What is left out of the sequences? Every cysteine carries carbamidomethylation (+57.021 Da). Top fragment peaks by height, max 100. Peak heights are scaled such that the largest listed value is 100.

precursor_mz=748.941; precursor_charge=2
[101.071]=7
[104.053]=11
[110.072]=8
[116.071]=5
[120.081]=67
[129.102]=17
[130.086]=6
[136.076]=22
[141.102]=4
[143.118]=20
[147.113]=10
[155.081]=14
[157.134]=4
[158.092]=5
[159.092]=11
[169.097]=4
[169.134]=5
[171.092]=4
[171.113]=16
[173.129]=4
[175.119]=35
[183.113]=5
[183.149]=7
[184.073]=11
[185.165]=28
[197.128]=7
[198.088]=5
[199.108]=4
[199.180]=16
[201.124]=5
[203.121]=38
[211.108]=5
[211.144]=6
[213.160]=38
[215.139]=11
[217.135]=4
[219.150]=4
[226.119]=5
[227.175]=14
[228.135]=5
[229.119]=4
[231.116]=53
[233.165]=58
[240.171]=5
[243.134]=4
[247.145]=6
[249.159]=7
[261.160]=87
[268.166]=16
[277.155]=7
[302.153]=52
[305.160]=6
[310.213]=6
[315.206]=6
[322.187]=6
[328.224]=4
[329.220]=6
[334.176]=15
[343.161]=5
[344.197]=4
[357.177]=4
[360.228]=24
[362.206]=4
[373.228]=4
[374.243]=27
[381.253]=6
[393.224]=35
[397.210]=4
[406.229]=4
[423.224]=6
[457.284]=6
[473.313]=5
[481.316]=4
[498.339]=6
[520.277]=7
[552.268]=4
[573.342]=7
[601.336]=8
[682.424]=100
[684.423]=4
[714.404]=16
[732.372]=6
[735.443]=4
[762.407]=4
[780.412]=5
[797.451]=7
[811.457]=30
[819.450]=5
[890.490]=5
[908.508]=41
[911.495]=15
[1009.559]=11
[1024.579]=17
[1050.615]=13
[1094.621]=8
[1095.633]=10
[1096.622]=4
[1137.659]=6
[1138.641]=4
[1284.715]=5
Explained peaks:
- 682.424: y6
- 120.081: F immonium
- 213.160: b2
- 175.119: y1
- 185.165: a2
- 374.243: FLL internal
- 360.228: b3
- 1024.579: y9
- 911.495: y8
- 797.451: y7
- 498.339: y4
- 1137.659: y10
- 158.092: y1-NH3
- 473.313: b4
- 343.161: LND internal
- 481.316: y4-NH3
Likeliest peptide: LVFLLNDPSPLLR (very high, 99%)
Modified residues: none; Elemental formula: C71H117N17O18; Bond coverage: 8 of 12; Species: Neurospora crassa; Residues whose order the peaks leave open: L1-V2, P8-S9, P10-L12

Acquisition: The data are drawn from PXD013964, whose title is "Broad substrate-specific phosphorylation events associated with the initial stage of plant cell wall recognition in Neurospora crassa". Biological source: Neurospora crassa. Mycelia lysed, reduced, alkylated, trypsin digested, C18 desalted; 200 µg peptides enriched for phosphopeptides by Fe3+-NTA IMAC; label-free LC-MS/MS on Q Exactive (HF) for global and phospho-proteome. Recorded for this sample: strain: FGSC 2489; genotype: wild type; medium: Vogel's salts, pre-grown on 2% sucrose; treatment: glucomannodextrins; dose: 2 mM; time: 2 minute. Digested with trypsin.